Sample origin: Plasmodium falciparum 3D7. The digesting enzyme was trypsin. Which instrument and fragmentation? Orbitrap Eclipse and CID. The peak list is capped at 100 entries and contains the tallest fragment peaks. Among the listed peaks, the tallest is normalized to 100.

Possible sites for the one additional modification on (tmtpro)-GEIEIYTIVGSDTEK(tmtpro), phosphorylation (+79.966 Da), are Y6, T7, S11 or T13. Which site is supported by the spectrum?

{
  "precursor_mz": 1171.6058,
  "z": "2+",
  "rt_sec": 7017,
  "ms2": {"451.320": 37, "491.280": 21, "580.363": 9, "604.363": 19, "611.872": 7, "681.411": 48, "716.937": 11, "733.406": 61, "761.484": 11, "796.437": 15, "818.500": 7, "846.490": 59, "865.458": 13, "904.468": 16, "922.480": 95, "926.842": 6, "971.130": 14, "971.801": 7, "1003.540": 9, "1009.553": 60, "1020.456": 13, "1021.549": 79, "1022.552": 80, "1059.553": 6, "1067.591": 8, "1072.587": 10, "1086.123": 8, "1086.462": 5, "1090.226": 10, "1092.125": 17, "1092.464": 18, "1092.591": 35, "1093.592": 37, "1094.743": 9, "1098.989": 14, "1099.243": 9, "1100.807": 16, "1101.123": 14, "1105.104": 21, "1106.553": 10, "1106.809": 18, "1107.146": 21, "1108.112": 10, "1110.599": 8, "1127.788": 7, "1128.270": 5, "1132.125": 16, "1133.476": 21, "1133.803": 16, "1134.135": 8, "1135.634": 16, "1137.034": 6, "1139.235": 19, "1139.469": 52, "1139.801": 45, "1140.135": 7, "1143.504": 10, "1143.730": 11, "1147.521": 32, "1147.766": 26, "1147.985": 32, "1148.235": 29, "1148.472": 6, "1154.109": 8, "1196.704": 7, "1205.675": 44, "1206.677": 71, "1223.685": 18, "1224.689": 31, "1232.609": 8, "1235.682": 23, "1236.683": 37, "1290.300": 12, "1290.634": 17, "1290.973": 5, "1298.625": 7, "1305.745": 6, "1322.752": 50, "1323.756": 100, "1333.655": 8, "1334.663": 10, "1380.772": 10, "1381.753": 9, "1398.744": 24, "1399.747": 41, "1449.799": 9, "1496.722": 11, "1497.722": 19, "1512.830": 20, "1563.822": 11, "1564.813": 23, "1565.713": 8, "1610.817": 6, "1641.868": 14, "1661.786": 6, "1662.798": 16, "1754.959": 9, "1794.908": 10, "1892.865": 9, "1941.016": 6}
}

The modification is on S11: (tmtpro)-GEIEIYTIVGS(ph)DTEK(tmtpro). Ion evidence (y3 at 681.411, y4 at 796.437 and b12 at 1661.786) fits S11, not T13. The modification must be on S11, not on T7, to fit y6 at 1020.456, b8 at 1223.685 and b9 at 1322.752. On the basis of b6 at 1009.553, b8 at 1223.685 and b9 at 1322.752, the site that fits is S11, not Y6.

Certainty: 99%
Peak labels: 451.32 is y1, 491.28 is b2, 580.36 is y2, 604.36 is b3, 681.41 is y3, 733.41 is b4, 796.44 is y4, 846.49 is b5, 865.46 is y5-98, 922.48 is y6-98, 1009.55 is b6, 1020.46 is y6, 1021.55 is y7-98, 1022.55 is y7-98 iso1, 1092.59 is b7-18, 1093.59 is b7-18 iso1, 1110.60 is b7, 1205.68 is b8-18, 1223.69 is b8, 1232.61 is y8, 1235.68 is y9-98, 1322.75 is b9, 1333.66 is y9, 1334.66 is y9 iso1, 1398.74 is y10-98, 1496.72 is y10, 1497.72 is y10 iso1, 1563.82 is b12-98, 1661.79 is b12